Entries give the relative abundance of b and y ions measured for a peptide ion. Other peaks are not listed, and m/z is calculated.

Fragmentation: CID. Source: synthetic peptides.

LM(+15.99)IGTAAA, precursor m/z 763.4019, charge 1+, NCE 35
261.127=3 [b2]
374.211=6 [b3]
390.198=2 [y5]
431.232=4 [b4]
503.282=44 [y6]
532.280=15 [b5]
603.317=75 [b6]
650.318=2 [y7]
674.354=100 [b7]

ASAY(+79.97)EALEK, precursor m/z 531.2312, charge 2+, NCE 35
159.076=2 [b2]
276.155=8 [y2]
389.239=9 [y3]
452.197=100 [y7++]
460.277=8 [y4]
473.143=10 [b4]
495.713=59 [y8++]
589.319=16 [y5]
602.186=3 [b5]
673.223=3 [b6]
786.307=9 [b7]
832.349=31 [y6]
903.386=54 [y7]
915.350=11 [b8]
990.418=2 [y8]

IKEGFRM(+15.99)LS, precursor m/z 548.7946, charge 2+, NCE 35
242.186=14 [b2]
366.169=1 [y3]
371.229=15 [b3]
428.250=3 [b4]
439.731=7 [b7++]
492.253=54 [y8++]
496.273=41 [b8++]
522.270=16 [y4]
575.319=2 [b5]
669.339=6 [y5]
726.360=34 [y6]
731.420=3 [b6]
855.403=100 [y7]
878.455=4 [b7]
983.498=1 [y8]

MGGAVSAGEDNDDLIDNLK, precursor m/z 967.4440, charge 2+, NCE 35
317.128=3 [b4]
374.240=5 [y3]
416.196=8 [b5]
489.267=23 [y4]
503.228=2 [b6]
574.265=7 [b7]
602.351=12 [y5]
631.287=2 [b8]
715.435=11 [y6]
716.334=2 [y13++]
760.329=10 [b9]
809.384=12 [y15++]
830.462=13 [y7]
844.902=2 [y16++]
873.413=4 [y17++]
875.356=8 [b10]
901.924=3 [y18++]
945.489=8 [y8]
989.399=2 [b11]
1059.532=18 [y9]
1104.426=6 [b12]
1174.559=35 [y10]
1219.453=9 [b13]
1303.601=18 [y11]
1332.537=7 [b14]
1360.623=98 [y12]
1431.660=44 [y13]
1445.621=16 [b15]
1518.692=100 [y14]
1560.648=10 [b16]
1617.760=10 [y15]
1674.691=3 [b17]
1787.775=5 [b18]

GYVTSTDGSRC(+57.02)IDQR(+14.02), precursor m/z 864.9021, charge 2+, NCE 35
317.193=49 [y2]
421.208=1 [b4]
503.248=21 [y8++]
560.762=1 [y9++]
705.335=4 [y5]
724.315=1 [b7]
836.391=4 [y14++]
1005.489=5 [y8]
1024.469=2 [b10]
1297.584=2 [b12]
1412.611=100 [b13]
1540.670=3 [b14]

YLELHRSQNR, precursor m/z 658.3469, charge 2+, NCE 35
277.155=25 [b2]
289.162=5 [y2]
399.210=8 [y6++]
406.197=22 [b3]
417.220=5 [y3]
455.752=100 [y7++]
504.252=48 [y4]
514.270=3 [b8++]
519.281=5 [b4]
520.273=13 [y8++]
571.291=15 [b9++]
576.815=7 [y9++]
797.413=5 [y6]
812.441=18 [b6]
899.473=3 [b7]
910.497=2 [y7]
1027.532=6 [b8]
1141.575=29 [b9]

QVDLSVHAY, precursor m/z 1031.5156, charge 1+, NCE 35
390.177=34 [y3]
456.245=1 [b4]
489.246=7 [y4]
543.277=1 [b5]
576.278=11 [y5]
642.346=4 [b6]
689.362=24 [y6]
779.405=27 [b7]
804.389=15 [y7]
850.442=100 [b8]

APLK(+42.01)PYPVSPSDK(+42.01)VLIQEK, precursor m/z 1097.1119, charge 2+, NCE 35
404.214=5 [y3]
452.287=34 [b4]
517.298=7 [y4]
549.340=2 [b5]
630.382=10 [y5]
643.354=2 [y11++]
712.403=22 [b6]
729.451=3 [y6]
732.890=4 [b13++]
741.414=14 [y13++]
782.424=4 [b14++]
822.946=4 [y14++]
838.967=2 [b15++]
871.472=23 [y15++]
899.556=15 [y7]
908.524=17 [b8]
956.525=38 [y16++]
995.556=10 [b9]
1014.583=3 [y8]
1024.059=4 [b18++]
1061.593=7 [y18++]
1198.668=26 [y10]
1285.700=34 [y11]
1294.668=8 [b12]
1384.768=3 [y12]
1464.773=4 [b13]
1481.821=61 [y13]
1563.842=7 [b14]
1644.884=5 [y14]
1676.926=5 [b15]
1741.937=100 [y15]
1790.010=8 [b16]
1918.068=1 [b17]

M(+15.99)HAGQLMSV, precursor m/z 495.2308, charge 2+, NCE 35
205.118=52 [y2]
285.102=3 [b2]
327.655=2 [b6++]
336.159=15 [y3]
356.139=2 [b3]
393.175=16 [b7++]
413.160=2 [b4]
436.691=92 [b8++]
449.243=8 [y4]
541.219=12 [b5]
634.323=1 [y6]
654.303=30 [b6]
705.360=2 [y7]
785.343=100 [b7]
872.375=11 [b8]

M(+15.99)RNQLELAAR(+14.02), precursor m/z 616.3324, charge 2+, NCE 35
189.135=14 [y1]
260.172=8 [y2]
287.171=5 [y5++]
304.144=5 [b2]
330.168=3 [b5++]
331.209=10 [y3]
343.713=3 [y6++]
394.690=2 [b6++]
407.743=2 [y7++]
418.187=3 [b3]
444.293=40 [y4]
451.232=4 [b7++]
464.764=3 [y8++]
486.750=9 [b8++]
522.269=4 [b9++]
542.815=11 [y9++]
546.245=5 [b4]
573.336=100 [y5]
659.329=6 [b5]
686.420=11 [y6]
788.372=28 [b6]
814.478=13 [y7]
901.456=7 [b7]
928.521=28 [y8]
972.493=6 [b8]
1043.530=30 [b9]